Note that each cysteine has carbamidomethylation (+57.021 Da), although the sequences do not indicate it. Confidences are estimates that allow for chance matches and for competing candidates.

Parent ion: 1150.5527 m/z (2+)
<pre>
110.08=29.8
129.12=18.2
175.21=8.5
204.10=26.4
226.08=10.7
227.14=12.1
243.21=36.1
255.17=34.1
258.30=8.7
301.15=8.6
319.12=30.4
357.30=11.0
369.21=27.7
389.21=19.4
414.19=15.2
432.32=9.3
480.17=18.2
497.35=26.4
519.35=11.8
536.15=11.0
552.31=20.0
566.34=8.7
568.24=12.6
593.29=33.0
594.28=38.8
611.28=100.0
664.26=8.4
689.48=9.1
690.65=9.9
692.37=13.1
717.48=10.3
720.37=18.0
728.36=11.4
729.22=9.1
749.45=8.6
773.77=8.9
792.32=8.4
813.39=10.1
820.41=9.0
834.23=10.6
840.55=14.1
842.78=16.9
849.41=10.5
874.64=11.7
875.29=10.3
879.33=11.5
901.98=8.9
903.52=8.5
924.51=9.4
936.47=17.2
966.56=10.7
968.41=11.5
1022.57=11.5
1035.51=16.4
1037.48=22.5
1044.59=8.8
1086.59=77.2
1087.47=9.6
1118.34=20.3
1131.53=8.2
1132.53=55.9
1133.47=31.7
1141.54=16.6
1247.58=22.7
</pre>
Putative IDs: {"(+26)-VENKNPGNSSPITSESNSIDGK": "probable"}
Error: -0.8 ppm
Bond coverage: 14 of 21
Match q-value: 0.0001
Precursor neutral mass: 2299.091 Da
Residues whose order the peaks leave open: V1-E2, P6-N8, P11-I12, S16-N17, G21-K22
Annotated peaks:
  129.12 y1-H2O
  204.10 y2
  227.14 a2
  255.17 b2
  301.15 y3-H2O
  319.12 y3
  369.21 b3
  432.32 y4
  480.17 b4-NH3
  497.35 b4
  519.35 y5
  593.29 b5-H2O
  594.28 b5-NH3
  611.28 b5
  720.37 y7
  849.41 y8
  879.33 b8
  936.47 y9
  966.56 b9 or y19++
  1035.51 b10-H2O
  1037.48 y10
  1132.53 b11-H2O
  1133.47 b11-H2O 13C
  1141.54 precursor-H2O++
  1247.58 y12

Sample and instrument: This one is from Salmonella phage SPN3US. Peptides were produced with trypsin as the protease. Run on Orbitrap Fusion Lumos. MS2 resolution: low (0.5 m/z tolerance).